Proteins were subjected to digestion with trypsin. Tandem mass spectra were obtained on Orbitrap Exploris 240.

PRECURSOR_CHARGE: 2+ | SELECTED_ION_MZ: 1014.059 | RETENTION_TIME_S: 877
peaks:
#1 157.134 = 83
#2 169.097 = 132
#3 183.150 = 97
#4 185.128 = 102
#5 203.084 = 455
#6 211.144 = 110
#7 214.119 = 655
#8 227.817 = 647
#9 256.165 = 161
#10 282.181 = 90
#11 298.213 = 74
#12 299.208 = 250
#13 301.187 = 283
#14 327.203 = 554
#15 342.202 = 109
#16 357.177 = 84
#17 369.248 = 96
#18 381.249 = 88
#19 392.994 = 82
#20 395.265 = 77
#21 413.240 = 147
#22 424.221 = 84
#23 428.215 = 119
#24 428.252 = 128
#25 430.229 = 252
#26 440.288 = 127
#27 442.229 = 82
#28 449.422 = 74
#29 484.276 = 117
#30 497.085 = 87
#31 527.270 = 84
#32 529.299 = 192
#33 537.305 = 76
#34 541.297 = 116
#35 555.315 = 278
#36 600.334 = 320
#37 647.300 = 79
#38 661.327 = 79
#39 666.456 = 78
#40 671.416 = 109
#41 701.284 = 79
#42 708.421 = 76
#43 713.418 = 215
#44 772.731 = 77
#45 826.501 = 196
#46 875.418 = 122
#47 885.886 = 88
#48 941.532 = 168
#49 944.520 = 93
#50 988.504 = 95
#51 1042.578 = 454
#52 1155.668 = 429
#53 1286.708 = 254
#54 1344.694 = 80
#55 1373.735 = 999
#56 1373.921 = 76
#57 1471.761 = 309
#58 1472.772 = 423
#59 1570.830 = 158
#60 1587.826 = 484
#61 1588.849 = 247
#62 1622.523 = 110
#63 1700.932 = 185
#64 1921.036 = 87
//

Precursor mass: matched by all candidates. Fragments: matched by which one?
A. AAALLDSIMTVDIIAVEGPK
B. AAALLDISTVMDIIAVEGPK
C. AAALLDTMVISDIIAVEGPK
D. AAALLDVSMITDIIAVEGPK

D
b and y ions matched in the spectrum: 13 for A, 13 for B, 13 for C and 17 for D.

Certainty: 99%
Explained peaks: 157.134 is int. AL-28, 185.128 is int. AL, 214.119 is b3, 256.165 is int. AAL, 298.213 is int. ALL, 299.208 is a4, 301.187 is y3, 327.203 is b4, 342.202 is int. LLD, 357.177 is int. AVEG, 369.248 is int. AALL, 413.240 is int. ALLD, 430.229 is y4, 440.288 is b5, 529.299 is y5, 537.305 is b6-18, 555.315 is b6, 600.334 is y6, 713.418 is y7, 826.501 is y8, 941.532 is y9, 1042.578 is y10, 1155.668 is y11, 1286.708 is y12, 1373.735 is y13, 1587.826 is y15, 1700.932 is y16